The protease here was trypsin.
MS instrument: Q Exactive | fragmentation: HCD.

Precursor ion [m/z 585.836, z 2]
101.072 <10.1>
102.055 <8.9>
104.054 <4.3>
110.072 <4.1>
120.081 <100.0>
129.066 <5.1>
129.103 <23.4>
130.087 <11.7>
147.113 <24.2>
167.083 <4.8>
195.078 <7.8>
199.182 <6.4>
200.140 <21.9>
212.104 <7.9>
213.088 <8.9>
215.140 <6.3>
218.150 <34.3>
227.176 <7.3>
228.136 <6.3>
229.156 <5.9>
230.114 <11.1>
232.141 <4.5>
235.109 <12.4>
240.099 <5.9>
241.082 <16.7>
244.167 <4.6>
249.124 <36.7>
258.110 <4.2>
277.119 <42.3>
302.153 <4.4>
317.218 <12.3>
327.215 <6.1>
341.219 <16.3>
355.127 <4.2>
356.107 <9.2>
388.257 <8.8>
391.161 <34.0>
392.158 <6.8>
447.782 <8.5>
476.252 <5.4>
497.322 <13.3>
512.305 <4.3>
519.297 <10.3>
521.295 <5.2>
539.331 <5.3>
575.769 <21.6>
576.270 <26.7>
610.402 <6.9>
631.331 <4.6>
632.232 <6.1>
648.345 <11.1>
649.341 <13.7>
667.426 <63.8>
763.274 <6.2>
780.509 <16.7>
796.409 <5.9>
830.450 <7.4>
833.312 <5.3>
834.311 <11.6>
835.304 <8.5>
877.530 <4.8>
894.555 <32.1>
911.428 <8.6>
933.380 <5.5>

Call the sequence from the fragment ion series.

At charge 2+, a precursor m/z of 585.836 gives a neutral mass of 1169.657 Da.

Here is the y series, read from the C-terminus and starting from water plus a proton (19.018):
y1 147.113: +128.095 = K
y2 244.167: +97.054 = P
y3 341.219: +97.052 = P
y4 497.322: +156.103 = R
y5 610.402: +113.080 = L/I
y6 667.426: +57.024 = G
y7 780.509: +113.083 = L/I
y8 894.555: +114.046 = N
Whole peptide (MH+) minus the last y ion: 276.11 = possibly E + F (order not shown)

With a proton (1.007) as the starting point, the b ladder from the N-terminus reads:
b2 277.119: +276.112 = possibly E + F (order not shown)
b3 391.161: +114.042 = N
b? 830.450: +439.289 = a gap, left open
What is left from the last b ion to MH+ less water: 322.20 = a gap, left open

These singly charged ions give only part of the sequence: [276.112]NLGLRPPK. Any L could be I.

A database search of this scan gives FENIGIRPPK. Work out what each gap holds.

The gap of 276.112 is FE, calculated 276.111.
The whole peptide comes to 1169.656 Da, against 1169.657 measured.

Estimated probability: 99%
Explained peaks:
102.055 → immonium E
120.081 → immonium F
129.103 → y1-H2O
130.087 → y1-NH3
147.113 → y1
200.140 → internal NI-CO
228.136 → internal NI
244.167 → y2
249.124 → a2
277.119 → b2
327.215 → internal GIR
341.219 → y3
391.161 → b3
447.782 → y8(2+)
497.322 → y4
512.305 → y9(2+)
610.402 → y5
667.426 → y6
780.509 → y7
830.450 → b7
877.530 → y8-NH3
894.555 → y8